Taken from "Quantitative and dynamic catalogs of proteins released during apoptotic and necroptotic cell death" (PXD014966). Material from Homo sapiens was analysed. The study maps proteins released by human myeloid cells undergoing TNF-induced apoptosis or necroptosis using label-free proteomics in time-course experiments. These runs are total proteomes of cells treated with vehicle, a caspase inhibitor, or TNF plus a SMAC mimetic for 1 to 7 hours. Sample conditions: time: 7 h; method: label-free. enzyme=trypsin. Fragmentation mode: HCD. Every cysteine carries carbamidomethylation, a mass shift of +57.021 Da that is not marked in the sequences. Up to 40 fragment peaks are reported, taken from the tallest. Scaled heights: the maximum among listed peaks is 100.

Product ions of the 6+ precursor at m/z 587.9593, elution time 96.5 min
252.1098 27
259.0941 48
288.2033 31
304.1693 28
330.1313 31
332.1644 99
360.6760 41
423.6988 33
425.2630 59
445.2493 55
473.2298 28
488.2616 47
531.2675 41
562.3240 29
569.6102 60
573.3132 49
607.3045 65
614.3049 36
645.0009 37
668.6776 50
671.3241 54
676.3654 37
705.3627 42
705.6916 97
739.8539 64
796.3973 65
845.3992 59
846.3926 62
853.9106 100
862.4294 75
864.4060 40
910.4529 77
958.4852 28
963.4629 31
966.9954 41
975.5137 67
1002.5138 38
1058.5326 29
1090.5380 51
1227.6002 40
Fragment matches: {"288.2033": "y2 +LR", "425.2630": "y3 +H", "562.3240": "y4 +H", "676.3654": "y5 +N", "862.4294": "y7 +GE", "975.5137": "y8 +L", "488.2616": "y8^2", "1090.5380": "y9 +D", "1227.6002": "y10 +H", "614.3049": "y10^2", "671.3241": "y11^2 +N", "739.8539": "y12^2 +H", "796.3973": "y13^2 +L", "531.2675": "y13^3", "853.9106": "y14^2 +D", "569.6102": "y14^3", "910.4529": "y15^2 +I", "607.3045": "y15^3", "966.9954": "y16^2 +L", "645.0009": "y16^3", "1002.5138": "y17^2 +A", "668.6776": "y17^3", "332.1644": "b3 +M[+15.9949]AL", "445.2493": "b4 +I", "573.3132": "b5 +Q", "963.4629": "b9", "845.3992": "y7-NH3", "958.4852": "y8-NH3", "846.3926": "b8-H2O", "304.1693": "a3", "252.1098": "int(HN)", "259.0941": "int(EE)", "330.1313": "int(EEA)"}
Proposed sequence: M[+15.9949]ALIQM[+15.9949]GSVEEAVQALIDLHNHDLGENHHLR
Posterior probability: 99%
Mods: oxidation on M1 and oxidation on M6
Formula: C149H240N46O49S2
Precursor mass error: -0.6 ppm
Explained intensity: 84%
Bonds covered: 19 of 30
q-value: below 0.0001
Species: Homo sapiens
Residues whose order the peaks leave open: M1-L3, M6-V9, E10-Q14, G25-E26, L30-R31